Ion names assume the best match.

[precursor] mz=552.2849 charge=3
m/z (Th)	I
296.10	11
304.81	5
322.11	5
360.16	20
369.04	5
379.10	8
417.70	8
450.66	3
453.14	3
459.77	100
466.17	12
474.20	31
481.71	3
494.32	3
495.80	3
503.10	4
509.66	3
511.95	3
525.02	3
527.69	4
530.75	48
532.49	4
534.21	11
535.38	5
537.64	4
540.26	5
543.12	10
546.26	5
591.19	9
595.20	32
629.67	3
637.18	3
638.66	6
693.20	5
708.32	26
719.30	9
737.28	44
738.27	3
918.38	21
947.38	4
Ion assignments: 459.77 y8^2, 530.75 b7^2, 737.28 b4, 595.20 y5, 474.20 b6^2, 708.32 y6, 918.38 y8, 466.17 y4, 591.19 b3-18, 719.30 b4-18, 379.10 y3, 417.70 b5^2, 638.66 b9^2, 322.11 y2, 947.38 b6, 738.27 b4 isotope, 450.66 y8-18^2, 481.71 b7-98^2
Ranked matches:
1. (tmt)-T(ph)PTQPLLESGFR (prob. 0.98)
Mods: a TMT 6/10/11-plex tag on the N-terminus and phosphorylation on T1 | Elemental formula: C68[13C]4H117N17[15N]O24P | Precursor mass error: -0.1 ppm | Intensity explained: 75% | Backbone bonds with an ion: 7 of 11 | From protein: Tensin-1 (TNS1, Q9HBL0)

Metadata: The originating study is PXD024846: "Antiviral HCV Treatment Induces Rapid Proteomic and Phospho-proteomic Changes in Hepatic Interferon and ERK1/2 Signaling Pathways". Source organism: Homo sapiens. Recorded for this sample: material: liver biopsy; clinical group: chronic hepatitis C virus infection; treatment: before and after direct-acting antiviral therapy mixed in TMT plex. The instrument used was Orbitrap Fusion. Low-resolution MS/MS; allow 0.5 m/z on fragment masses.